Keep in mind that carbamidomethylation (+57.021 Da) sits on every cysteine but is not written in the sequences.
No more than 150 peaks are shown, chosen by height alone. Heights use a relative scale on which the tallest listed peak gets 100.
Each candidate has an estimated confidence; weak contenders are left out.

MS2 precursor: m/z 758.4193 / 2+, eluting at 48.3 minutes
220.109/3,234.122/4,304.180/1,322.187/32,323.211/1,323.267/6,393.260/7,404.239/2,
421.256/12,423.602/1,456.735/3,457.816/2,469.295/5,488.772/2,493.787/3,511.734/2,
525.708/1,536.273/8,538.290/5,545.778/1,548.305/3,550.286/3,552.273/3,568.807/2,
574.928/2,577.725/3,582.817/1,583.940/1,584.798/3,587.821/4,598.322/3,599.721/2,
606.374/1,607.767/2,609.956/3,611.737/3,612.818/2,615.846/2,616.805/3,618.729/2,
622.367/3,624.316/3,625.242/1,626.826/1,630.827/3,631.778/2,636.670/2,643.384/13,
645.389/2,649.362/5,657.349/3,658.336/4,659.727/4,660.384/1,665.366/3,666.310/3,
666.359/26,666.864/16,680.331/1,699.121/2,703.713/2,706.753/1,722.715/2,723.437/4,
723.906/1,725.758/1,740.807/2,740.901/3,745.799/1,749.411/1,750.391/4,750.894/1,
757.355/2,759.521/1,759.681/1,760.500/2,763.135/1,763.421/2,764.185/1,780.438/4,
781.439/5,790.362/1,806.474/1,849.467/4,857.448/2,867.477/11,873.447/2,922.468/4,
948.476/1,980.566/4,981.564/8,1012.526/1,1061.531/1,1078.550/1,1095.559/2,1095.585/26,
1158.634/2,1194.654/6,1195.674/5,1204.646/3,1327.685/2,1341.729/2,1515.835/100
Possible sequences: {"ALHVDLSHNLLQR": "very high, 99%"}
Molecular formula: C66H110N22O19; Calculated mass: 1514.8318 Da; Precursor error: -5.1 ppm; Intensity explained: 63%; Source protein: Tsukushi (TSKU, A0AAA9S4M0); Protein's organism: Bos taurus; Order taken from the database: A1-L2, N9-Q12
Peak labels: b3-H2O 304.180; b3 322.187; a4 393.260; b4 421.256; b5 536.273; y9^2 548.305; b11-H2O^2 598.322; y5 643.384; b6 649.362; y11-H2O^2 657.349; y11^2 666.359; y11^2 iso1 666.864; precursor-H2O^2 749.411; y6-NH3 763.421; y6 780.438; y7-H2O 849.467; y7 867.477; b8 873.447; y8 980.566; y9-NH3 1078.550; y9 1095.585; y10 1194.654; b11-H2O 1195.674; b12 1341.729; precursor 1515.835

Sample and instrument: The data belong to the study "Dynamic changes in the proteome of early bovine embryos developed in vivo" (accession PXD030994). Organism(s): Bos taurus. Embryo pools lysed, reduced, alkylated and Trypsin/LysC digested with PreOmics iST kit; one embryo-equivalent (~300 ng) on Aurora C18 nanoLC column, 120 min gradient, timsTOF Pro DDA-PASEF; spectral counting quantification. Protein digestion was performed with trypsin. MS used: timsTOF Pro.